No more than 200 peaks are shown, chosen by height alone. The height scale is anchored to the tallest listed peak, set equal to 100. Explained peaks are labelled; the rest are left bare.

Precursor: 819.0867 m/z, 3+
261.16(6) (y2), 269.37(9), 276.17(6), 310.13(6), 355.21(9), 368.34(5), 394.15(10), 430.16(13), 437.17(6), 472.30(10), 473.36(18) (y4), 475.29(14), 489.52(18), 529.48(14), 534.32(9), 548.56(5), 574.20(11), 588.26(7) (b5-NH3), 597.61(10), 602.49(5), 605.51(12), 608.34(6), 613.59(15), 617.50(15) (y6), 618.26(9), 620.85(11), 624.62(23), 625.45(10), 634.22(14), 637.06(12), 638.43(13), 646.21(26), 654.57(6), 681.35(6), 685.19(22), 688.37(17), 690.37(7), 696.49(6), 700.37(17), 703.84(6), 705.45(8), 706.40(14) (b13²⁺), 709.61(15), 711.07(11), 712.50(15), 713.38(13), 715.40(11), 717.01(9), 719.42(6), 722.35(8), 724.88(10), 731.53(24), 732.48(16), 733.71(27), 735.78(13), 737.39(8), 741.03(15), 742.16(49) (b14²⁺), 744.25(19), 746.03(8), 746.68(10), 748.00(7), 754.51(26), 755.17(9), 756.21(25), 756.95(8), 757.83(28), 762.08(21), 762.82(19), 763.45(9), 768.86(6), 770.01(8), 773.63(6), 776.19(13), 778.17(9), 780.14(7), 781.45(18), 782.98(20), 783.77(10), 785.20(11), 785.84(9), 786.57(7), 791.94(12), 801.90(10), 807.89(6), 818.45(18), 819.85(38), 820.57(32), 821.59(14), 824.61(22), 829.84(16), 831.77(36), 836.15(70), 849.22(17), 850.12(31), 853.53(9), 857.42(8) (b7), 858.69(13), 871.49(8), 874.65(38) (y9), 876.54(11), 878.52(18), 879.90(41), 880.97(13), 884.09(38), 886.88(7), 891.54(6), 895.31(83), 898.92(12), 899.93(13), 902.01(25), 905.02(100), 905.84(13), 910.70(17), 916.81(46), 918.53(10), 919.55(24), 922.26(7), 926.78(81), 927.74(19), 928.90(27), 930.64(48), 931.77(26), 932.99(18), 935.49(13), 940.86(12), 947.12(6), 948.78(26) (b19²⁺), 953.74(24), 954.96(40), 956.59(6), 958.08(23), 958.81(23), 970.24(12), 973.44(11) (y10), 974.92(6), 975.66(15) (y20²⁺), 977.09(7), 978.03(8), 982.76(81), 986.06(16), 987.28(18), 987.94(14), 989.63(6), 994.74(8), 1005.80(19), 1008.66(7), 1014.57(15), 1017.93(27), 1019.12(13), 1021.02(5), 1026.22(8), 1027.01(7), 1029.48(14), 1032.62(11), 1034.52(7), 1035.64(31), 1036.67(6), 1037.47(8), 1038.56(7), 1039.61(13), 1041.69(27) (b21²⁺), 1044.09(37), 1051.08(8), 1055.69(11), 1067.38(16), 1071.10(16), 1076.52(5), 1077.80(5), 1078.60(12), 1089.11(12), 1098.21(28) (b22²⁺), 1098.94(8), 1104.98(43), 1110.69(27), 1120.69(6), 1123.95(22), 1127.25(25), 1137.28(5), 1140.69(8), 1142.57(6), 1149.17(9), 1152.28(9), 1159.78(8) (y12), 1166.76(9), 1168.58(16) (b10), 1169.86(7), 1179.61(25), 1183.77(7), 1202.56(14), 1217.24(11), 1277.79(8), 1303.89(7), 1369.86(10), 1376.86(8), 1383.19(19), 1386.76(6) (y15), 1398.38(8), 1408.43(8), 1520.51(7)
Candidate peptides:
1. YLNDVDHVLVGADAVAADGSVINK (high)
PTMs: none
Chemical formula: C107H171N29O37
Bond coverage: 13 of 23
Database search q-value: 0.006
Protein match: Ribose 1,5-bisphosphate isomerase (HVO_0966, D4GV73)
Location: 187-210
Species: Haloferax volcanii
Residues whose order the peaks leave open: Y1-D4, V5-H7, V8-L9, G11-A12, A16-D18, N23-K24

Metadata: This one is from Haloferax volcanii. Nickel-chelating Sepharose affinity eluates dialyzed, trypsin digested, C18 desalted; nanoLC on 50 cm C18 column, Orbitrap Velos Pro, data-dependent CID or HCD MS/MS; Proteome Discoverer SEQUEST search. Experimental condition: material: cytoplasmic extract, nickel affinity eluate; extract: His6-tag co-affinity isolation, tryptic digest. The digesting enzyme was trypsin. Which instrument and fragmentation? LTQ Orbitrap Velos and CID. Fragment tolerance: 0.5 m/z.